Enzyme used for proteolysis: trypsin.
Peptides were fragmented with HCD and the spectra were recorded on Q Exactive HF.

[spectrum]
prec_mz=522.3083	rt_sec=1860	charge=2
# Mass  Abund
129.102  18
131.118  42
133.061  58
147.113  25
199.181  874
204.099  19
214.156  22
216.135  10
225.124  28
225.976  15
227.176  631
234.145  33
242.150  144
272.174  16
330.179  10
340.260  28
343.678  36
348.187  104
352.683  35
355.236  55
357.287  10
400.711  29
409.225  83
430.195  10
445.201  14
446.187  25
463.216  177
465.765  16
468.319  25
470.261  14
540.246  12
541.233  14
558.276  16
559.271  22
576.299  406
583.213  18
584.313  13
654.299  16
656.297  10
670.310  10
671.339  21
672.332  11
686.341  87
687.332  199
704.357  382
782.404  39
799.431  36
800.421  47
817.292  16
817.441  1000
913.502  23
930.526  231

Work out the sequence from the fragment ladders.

The uncharged mass of the precursor at m/z 522.3083 (2+) is 1042.602 Da.

y ladder (C-terminus first), start = water + proton (19.018):
y1 147.113: +128.095 = K
y2 234.145: +87.032 = S
y3 348.187: +114.042 = N
y4 463.216: +115.029 = D
y5 576.299: +113.083 = L/I
y6 704.357: +128.058 = Q
y7 817.441: +113.084 = L/I
y8 930.526: +113.085 = L/I
Between the last y ion and the whole peptide (MH+): 113.08 = L/I

With a proton (1.007) as the starting point, the b ladder from the N-terminus reads:
b2 227.176: +226.169 = tentatively L/I + L/I
b3 340.260: +113.084 = L/I
b4 468.319: +128.059 = Q

Match: ILLQIDNSK, calculated mass 1042.602 Da. Telling L from I takes more than these masses.

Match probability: 99%
Explained peaks: {"147.113": "y1", "234.145": "y2", "348.187": "y3", "463.216": "y4", "576.299": "y5", "704.357": "y6", "352.683": "y6++", "817.441": "y7", "409.225": "y7++", "930.526": "y8", "465.765": "y8++", "227.176": "b2", "340.260": "b3", "468.319": "b4", "129.102": "y1-H2O", "216.135": "y2-H2O", "330.179": "y3-H2O", "445.201": "y4-H2O", "446.187": "y4-NH3", "559.271": "y5-NH3", "686.341": "y6-H2O", "687.332": "y6-NH3", "343.678": "y6-H2O++", "799.431": "y7-H2O", "800.421": "y7-NH3", "400.711": "y7-NH3++", "913.502": "y8-NH3", "199.181": "a2", "214.156": "internal LQ-CO", "242.150": "internal LQ", "355.236": "internal LLQ", "430.195": "internal IDNS", "470.261": "internal LQID"}